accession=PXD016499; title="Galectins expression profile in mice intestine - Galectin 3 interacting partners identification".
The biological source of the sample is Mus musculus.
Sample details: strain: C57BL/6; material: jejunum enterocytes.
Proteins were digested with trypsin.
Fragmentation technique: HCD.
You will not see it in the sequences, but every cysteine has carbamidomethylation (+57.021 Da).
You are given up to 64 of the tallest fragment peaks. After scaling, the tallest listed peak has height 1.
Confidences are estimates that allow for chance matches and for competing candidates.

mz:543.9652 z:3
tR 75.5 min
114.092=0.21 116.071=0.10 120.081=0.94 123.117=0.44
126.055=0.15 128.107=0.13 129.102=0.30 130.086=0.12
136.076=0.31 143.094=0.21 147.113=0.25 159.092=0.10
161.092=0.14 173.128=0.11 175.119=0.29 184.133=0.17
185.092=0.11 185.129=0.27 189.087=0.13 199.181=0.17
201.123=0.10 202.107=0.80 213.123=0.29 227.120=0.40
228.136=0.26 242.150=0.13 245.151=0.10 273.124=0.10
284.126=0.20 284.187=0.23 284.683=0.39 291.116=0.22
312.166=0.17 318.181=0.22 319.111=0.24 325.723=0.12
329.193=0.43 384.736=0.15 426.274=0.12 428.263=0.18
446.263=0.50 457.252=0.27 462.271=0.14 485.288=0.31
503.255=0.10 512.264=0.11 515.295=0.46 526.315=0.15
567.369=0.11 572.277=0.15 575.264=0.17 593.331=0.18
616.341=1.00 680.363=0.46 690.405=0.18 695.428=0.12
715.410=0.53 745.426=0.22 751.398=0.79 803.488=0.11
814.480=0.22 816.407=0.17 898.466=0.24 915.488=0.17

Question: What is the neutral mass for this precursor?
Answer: It comes to 1628.874 Da, via (m/z − 1.00728) × 3.

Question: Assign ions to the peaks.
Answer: 175.119 = y_1 +R | 329.193 = y_3 +PG | 428.263 = y_4 +V | 515.295 = y_5 +S | 616.341 = y_6 +T | 715.410 = y_7 +V | 814.480 = y_8 +V | 189.087 = b_2 +TS | 575.264 = b_6 | 816.407 = b_8 +LQ | 915.488 = b_9 +V | 312.166 = y_3-17 | 161.092 = a_2

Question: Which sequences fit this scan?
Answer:
1. TSSGLELQVVTSVPGR (99%)